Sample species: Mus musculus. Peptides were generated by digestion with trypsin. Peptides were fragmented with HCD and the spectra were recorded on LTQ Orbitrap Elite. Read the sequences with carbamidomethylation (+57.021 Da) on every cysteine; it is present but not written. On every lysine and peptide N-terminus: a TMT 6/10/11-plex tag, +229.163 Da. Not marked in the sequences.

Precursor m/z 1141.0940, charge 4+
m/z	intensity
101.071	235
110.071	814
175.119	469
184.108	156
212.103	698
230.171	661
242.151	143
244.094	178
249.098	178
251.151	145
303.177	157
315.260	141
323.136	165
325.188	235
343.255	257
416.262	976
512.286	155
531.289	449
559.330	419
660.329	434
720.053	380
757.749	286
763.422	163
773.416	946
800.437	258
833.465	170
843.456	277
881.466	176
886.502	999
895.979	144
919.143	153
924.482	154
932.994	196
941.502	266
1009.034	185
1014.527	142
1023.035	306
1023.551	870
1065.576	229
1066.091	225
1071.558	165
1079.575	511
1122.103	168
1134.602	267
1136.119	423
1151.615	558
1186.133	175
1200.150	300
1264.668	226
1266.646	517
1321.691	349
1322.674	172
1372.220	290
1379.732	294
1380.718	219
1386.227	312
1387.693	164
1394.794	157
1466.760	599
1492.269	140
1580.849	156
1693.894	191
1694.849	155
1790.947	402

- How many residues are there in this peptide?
  Peptide length = 34 residues.

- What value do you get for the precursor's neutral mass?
  4560.347 Da, which is the difference m/z − 1.00728 multiplied by 4.

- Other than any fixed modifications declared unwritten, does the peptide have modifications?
  No.

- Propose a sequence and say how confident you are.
  ITDKSYIDRDSEYLLQENEPNLSLDQHLLEDLQR 99%

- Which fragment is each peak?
  m/z 101.071: immonium Q
m/z 110.071: immonium H
m/z 175.119: y1
m/z 184.108: internal PN-CO
m/z 212.103: internal PN
m/z 230.171: intact tag
m/z 242.151: internal LQ
m/z 244.094: internal EN
m/z 251.151: internal HL
m/z 303.177: y2
m/z 315.260: a1
m/z 325.188: internal PNL
m/z 343.255: b1
m/z 416.262: y3
m/z 512.286: y8 2+
m/z 531.289: y4
m/z 559.330: b3
m/z 660.329: y5
m/z 720.053: b14 3+
m/z 757.749: b15 3+
m/z 773.416: y6
m/z 800.437: b16 3+
m/z 833.465: b10 2+
m/z 843.456: b17 3+
m/z 881.466: b18 3+
m/z 886.502: y7
m/z 895.979: y15 2+
m/z 924.482: b19 3+
m/z 932.994: b12-NH3 2+
m/z 941.502: b12 2+
m/z 1014.527: b13-NH3 2+
m/z 1023.035: b13 2+
m/z 1023.551: y8
m/z 1079.575: b14 2+
m/z 1134.602: y9-NH3
m/z 1136.119: b15 2+
m/z 1151.615: y9
m/z 1200.150: b16 2+
m/z 1264.668: b17 2+
m/z 1266.646: y10
m/z 1321.691: b18 2+
m/z 1379.732: y11
m/z 1394.794: b8
m/z 1466.760: y12
m/z 1693.894: y14
m/z 1790.947: y15

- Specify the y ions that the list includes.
  y1, y2, y3, y4, y5, y6, y7, y8, y9, y10, y11, y12, y14 and y15.

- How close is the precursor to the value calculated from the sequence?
  By calculation the m/z is 1141.0920, which means an error of +1.7 ppm.